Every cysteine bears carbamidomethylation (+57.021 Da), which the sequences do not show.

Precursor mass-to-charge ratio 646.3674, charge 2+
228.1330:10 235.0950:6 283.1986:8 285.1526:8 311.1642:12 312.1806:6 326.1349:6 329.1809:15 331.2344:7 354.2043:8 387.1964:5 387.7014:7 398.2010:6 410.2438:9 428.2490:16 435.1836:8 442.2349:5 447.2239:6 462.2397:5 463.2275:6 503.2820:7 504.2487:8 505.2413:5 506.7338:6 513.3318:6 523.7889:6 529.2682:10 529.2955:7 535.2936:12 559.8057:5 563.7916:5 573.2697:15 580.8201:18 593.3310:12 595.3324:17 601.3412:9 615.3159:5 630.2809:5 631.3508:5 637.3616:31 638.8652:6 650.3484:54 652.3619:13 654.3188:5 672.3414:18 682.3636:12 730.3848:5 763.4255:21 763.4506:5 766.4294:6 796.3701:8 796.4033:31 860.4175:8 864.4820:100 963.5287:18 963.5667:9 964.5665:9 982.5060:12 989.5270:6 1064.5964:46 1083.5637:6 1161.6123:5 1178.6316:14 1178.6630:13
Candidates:
  INTVTLGFDLAK (99%)
Mods: none; Formula: C59H98N14O18; Precursor mass error: +1.5 ppm; Share of listed intensity explained: 50%; Observed mass: 1290.720 Da; Order not shown by the fragments: F8-D9, L10-K12
Peaks accounted for: 331.2344 -> y3 | 593.3310 -> y5 | 650.3484 -> y6 | 763.4255 -> y7 | 864.4820 -> y8 | 1064.5964 -> y10 | 1178.6316 -> y11 | 228.1330 -> b2 | 329.1809 -> b3 | 428.2490 -> b4 | 529.2955 -> b5 | 523.7889 -> y10-H2O++ | 1161.6123 -> y11-NH3 | 580.8201 -> y11-H2O++ | 410.2438 -> b4-H2O | 682.3636 -> b7-NH3 | 637.3616 -> parent-H2O++ | 447.2239 -> internal FDLA

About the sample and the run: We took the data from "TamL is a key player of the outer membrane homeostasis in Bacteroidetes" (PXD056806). The sample under study is from Flavobacterium johnsoniae. Sample details: medium: CYE medium. Proteolysis was carried out with trypsin. Measured on timsTOF Pro.